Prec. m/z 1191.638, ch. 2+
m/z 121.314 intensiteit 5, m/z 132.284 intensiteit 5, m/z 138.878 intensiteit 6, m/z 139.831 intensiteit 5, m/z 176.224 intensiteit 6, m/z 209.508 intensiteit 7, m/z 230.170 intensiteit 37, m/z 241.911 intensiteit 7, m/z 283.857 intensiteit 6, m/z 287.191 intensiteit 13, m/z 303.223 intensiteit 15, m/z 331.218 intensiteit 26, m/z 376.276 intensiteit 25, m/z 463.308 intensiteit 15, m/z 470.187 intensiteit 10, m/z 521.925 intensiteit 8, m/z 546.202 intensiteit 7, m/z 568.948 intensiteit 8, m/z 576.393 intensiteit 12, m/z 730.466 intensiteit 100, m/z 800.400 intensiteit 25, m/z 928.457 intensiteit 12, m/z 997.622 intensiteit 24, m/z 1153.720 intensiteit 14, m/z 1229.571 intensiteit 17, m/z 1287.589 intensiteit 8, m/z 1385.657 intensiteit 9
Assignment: (+229.16)-TPQEDQWDGVGPIPGLSK(+229.16) (very high)
Formula: C101[13C]8H170N24[15N]2O33
Matched intensity: 79%
From protein: Plakophilin 4 (PKP4, A0A8P0TC61)
Precursor neutral mass: 2381.261 Da
Peaks accounted for: whole tag at 230.17; a1 at 303.22; b1 at 331.22; y1 at 376.28; y2 at 463.31; int(PQED) at 470.19; y3 at 576.39; y5 at 730.47; b5 at 800.40; b6 at 928.46; y8 at 997.62; y10 at 1153.72; b8 at 1229.57; b10 at 1385.66

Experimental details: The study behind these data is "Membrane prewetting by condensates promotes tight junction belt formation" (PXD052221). The biological source of the sample is Canis lupus familiaris. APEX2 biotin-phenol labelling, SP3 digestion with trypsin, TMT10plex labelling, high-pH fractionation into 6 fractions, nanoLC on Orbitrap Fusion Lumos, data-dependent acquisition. Conditions of this sample: strain: MDCK-II. Proteins were cut into peptides with trypsin. The data come from Orbitrap Fusion Lumos.